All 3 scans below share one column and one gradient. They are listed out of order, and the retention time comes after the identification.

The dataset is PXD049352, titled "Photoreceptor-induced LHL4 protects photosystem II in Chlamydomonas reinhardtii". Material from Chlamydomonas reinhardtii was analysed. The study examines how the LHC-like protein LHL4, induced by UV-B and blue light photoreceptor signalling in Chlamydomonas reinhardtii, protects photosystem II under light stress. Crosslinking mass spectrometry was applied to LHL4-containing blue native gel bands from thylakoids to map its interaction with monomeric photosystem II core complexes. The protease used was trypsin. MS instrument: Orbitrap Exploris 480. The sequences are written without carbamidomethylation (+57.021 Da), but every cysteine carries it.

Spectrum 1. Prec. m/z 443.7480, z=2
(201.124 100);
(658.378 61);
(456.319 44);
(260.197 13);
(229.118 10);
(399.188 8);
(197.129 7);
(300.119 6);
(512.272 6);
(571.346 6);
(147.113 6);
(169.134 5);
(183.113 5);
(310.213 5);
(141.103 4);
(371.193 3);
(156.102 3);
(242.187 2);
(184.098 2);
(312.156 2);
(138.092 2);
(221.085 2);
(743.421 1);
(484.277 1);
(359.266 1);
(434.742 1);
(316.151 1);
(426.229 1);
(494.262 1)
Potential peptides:
1. DLSDPVLK	firm
Peak assignments:
147.113 → y1
169.134 → int. PV-CO
197.129 → int. PV
201.124 → a2
229.118 → b2
242.187 → y2-H2O
260.197 → y2
300.119 → int. SDP
310.213 → int. PVL
312.156 → int. DPV
316.151 → b3
359.266 → y3
399.188 → int. SDPV
434.742 → prec-H2O++
456.319 → y4
571.346 → y5
658.378 → y6
Recorded at 47.0 min

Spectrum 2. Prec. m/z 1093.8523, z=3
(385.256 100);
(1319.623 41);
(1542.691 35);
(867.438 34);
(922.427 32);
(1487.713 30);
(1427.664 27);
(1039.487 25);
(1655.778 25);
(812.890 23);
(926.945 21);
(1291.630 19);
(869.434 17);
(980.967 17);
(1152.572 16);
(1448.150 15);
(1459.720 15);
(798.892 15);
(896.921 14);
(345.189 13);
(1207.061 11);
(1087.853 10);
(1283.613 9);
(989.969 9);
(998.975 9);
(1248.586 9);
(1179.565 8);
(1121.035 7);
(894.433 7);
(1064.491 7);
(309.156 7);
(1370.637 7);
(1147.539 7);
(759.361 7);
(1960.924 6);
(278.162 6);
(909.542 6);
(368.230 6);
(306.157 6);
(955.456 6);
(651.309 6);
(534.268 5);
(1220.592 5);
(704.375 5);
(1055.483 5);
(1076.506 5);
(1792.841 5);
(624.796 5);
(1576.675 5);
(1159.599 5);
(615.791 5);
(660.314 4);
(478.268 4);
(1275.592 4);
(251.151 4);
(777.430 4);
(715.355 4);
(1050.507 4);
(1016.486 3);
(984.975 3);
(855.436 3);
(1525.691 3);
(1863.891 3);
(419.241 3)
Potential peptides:
1. STRPMWYPGATAPAHLDGSMLGDYGFDPLR	firm
Peak assignments:
251.151 → int. HL
306.157 → int. PAH
345.189 → b3
368.230 → y3-NH3
385.256 → y3
419.241 → int. PAHL
534.268 → int. PAHLD
615.791 → b11-H2O++
624.796 → b11++
651.309 → b12-H2O++
660.314 → b12++
704.375 → y6
759.361 → b6
812.890 → b15++
867.438 → y7
869.434 → b16++
894.433 → a7
896.921 → y16++
922.427 → b7
926.945 → b17++
955.456 → b18++
980.967 → y18++
989.969 → b19-H2O++
998.975 → b19++
1016.486 → y19++
1039.487 → y9
1055.483 → b20-H2O++
1064.491 → b20++
1076.506 → b9
1087.853 → prec-H2O+++
1121.035 → b21++
1147.539 → b10
1152.572 → y10
1179.565 → y23++
1207.061 → b23++
1220.592 → a11
1248.586 → b11
1283.613 → y11
1291.630 → a12
1319.623 → b12
1370.637 → y12
1427.664 → y13
1448.150 → b27++
1459.720 → a14
1487.713 → b14
1542.691 → y14
1655.778 → y15
1792.841 → y16
1960.924 → y18
Recorded at 94.6 min

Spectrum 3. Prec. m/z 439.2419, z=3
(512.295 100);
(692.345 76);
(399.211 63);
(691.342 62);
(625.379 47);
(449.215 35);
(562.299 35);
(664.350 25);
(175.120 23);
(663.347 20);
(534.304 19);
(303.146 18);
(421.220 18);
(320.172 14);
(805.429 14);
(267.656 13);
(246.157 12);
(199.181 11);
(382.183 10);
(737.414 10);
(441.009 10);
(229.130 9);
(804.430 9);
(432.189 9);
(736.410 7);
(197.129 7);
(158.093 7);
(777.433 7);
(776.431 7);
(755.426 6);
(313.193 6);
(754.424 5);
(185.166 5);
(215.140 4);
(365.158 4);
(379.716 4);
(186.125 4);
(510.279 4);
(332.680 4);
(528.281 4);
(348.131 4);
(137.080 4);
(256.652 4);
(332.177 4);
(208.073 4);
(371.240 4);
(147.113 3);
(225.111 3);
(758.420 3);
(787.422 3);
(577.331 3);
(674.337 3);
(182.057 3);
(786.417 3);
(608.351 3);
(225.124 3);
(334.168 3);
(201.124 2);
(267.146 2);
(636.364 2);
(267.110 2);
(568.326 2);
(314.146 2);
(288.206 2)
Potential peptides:
1. YRELELIH[Oxidation]AR	good
Peak assignments:
158.093 → y1-NH3
175.120 → y1
225.111 → b3++
229.130 → y2-NH3
246.157 → y2
256.652 → y4++
267.146 → int. IH[Oxidation]
303.146 → b2-NH3
313.193 → y5++
320.172 → b2
382.183 → y3-NH3
399.211 → y3
421.220 → a3
432.189 → b3-NH3
449.215 → b3
512.295 → y4
528.281 → int. RELE
534.304 → a4
562.299 → b4
608.351 → y5-NH3
625.379 → y5
663.347 → a5
691.342 → b5
736.410 → y6-H2O
754.424 → y6
776.431 → a6
777.433 → a6 isotope
786.417 → b6-H2O
804.430 → b6
Recorded at 54.3 min